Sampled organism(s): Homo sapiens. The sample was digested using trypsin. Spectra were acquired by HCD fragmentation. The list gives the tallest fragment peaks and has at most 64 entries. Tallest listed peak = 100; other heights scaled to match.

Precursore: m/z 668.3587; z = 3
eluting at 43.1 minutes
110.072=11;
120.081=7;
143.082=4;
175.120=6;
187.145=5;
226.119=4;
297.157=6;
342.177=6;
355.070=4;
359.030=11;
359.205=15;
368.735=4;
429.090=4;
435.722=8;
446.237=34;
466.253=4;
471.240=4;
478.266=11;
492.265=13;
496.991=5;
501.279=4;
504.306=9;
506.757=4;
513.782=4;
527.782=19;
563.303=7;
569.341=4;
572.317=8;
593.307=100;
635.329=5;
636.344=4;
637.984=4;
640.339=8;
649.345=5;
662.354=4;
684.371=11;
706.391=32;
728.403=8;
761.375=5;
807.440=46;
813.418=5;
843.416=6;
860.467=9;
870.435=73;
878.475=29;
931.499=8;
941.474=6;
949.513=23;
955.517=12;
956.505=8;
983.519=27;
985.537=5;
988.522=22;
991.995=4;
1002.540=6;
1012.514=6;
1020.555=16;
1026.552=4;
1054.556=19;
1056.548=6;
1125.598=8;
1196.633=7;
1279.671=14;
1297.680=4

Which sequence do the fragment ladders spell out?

For the precursor at m/z 668.3587 in charge state 3+, the neutral mass is 2002.054 Da.

Series: y; read from: C-terminus; start: water plus a proton (19.018):
y1 175.120: +156.102 = R
y3 359.205: +184.085 = a gap (could be P + S, in either order)
y4 446.237: +87.032 = S
y5 593.307: +147.070 = F
y6 706.391: +113.084 = L/I
y7 807.440: +101.049 = T
y8 878.475: +71.035 = A
y9 949.513: +71.038 = A
y10 1020.555: +71.042 = A
From the last y ion to the intact peptide (MH+): 982.51 = a stretch that the mass alone does not identify

The b ladder begins at 1.007 (a proton) and is read from the N-terminus:
b? 569.341: +568.334 = a stretch that the mass alone does not identify
b? 684.371: +115.030 = D
b? 813.418: +129.047 = E
b? 870.435: +57.017 = G
b? 983.519: +113.084 = L/I
b? 1054.556: +71.037 = A
b? 1125.598: +71.042 = A
b? 1196.633: +71.035 = A
b? 1297.680: +101.047 = T

Putting the steps together: (568.334 Da)DEGLAAATLFS(184.085 Da)R. This is not a full sequence. Read L as L or I.

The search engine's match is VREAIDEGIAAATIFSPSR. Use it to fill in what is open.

568.334 Da is VREAI, whose residues add up to 568.333.
184.085 Da is PS, whose residues add up to 184.085.
The peptide's calculated mass is 2002.048 Da.

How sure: almost certain
Peak identities:
593.307: y_5
870.435: b_8
807.440: y_7
446.237: y_4
706.391: y_6
878.475: y_8
983.519: b_9
949.513: y_9
1054.556: b_10
527.782: b_10 2+
1020.555: y_10
359.205: y_3
1279.671: b_13-H2O
492.265: b_9 2+
684.371: b_6
860.467: y_8-H2O
435.722: b_8 2+
1125.598: b_11
931.499: y_9-H2O
640.339: b_13-H2O 2+
120.081: immonium F
563.303: b_11 2+
1196.633: b_12
342.177: y_3-NH3
175.120: y_1
1002.540: y_10-H2O
297.157: y_5 2+
813.418: b_7
649.345: b_13 2+
662.354: parent-H2O 3+
569.341: b_5
466.253: y_9-H2O 2+
1297.680: b_13
143.082: AA internal